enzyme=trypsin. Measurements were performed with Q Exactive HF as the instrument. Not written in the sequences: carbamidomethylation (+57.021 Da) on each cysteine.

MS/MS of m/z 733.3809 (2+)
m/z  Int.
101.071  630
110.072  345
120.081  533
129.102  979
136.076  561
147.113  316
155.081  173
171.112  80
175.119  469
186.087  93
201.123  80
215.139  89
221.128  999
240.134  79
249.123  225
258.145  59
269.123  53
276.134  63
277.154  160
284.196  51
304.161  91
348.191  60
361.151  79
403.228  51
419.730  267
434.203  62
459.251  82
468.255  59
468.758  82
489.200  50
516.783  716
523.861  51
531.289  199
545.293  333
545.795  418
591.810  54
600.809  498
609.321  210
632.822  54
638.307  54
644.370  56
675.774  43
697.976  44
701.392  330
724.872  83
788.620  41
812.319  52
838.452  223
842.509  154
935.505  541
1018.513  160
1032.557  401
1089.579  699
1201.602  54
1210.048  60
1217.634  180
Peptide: TFQGPPHGIQVER - firm
Elemental formula: C65H100N20O19; Error: -0.1 ppm; Intensity explained: 72%; Observed mass: 1464.747 Da
Fragment assignments:
imm(Q): 101.071
imm(H): 110.072
imm(F): 120.081
internal-GP: 155.081
internal-GI: 171.112
y1: 175.119
internal-QG: 186.087
a2: 221.128
b2: 249.123
internal-FQ: 276.134
y2: 304.161
y3: 403.228
y7²⁺: 419.730
b4: 434.203
y8-H2O²⁺: 459.251
y8²⁺: 468.255
y9²⁺: 516.783
y4: 531.289
y10²⁺: 545.293
y10²⁺ iso1: 545.795
y11-NH3²⁺: 600.809
y11²⁺: 609.321
y5: 644.370
y6: 701.392
parent-NH3²⁺: 724.872
y7: 838.452
y8: 935.505
y9: 1032.557
y10: 1089.579
y11: 1217.634